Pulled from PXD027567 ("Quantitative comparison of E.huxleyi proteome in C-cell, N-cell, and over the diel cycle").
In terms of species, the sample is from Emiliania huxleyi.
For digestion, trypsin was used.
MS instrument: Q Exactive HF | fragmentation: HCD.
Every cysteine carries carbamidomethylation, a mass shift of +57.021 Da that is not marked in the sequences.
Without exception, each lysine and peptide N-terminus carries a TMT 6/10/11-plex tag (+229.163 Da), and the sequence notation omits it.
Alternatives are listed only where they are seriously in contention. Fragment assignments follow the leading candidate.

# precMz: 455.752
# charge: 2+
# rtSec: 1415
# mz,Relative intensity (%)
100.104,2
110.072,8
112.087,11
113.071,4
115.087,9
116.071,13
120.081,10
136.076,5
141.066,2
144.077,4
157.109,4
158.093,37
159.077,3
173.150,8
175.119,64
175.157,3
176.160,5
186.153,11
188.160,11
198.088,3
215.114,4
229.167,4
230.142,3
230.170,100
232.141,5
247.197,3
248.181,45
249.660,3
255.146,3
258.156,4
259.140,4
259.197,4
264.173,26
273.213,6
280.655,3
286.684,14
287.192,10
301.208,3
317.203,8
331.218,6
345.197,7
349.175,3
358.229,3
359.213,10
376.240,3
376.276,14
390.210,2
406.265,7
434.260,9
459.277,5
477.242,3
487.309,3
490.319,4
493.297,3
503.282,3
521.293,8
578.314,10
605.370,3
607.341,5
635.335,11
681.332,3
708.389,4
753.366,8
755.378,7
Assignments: y(1) 175.119; y(4) 390.210; y(5) 477.242; b(1) 287.192; b(2) 434.260; b(3) 521.293; b(4) 578.314; b(5) 635.335; y(1)-H2O 157.109; y(1)-NH3 158.093; y(2)-H2O 258.156; y(2)-NH3 259.140; b(3)-H2O 503.282; a(1) 259.197; a(2) 406.265; a(3) 493.297; a(5) 607.341; imm. R-NH3 112.087; imm. F 120.081; tag ion 230.170
Putative peptide: GFSGGTR
ID confidence: very strong, 98%
Chemical formula: C36[13C]4H64N11[15N]O12
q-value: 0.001
Observed mass: 909.489 Da
Order not shown by the fragments: none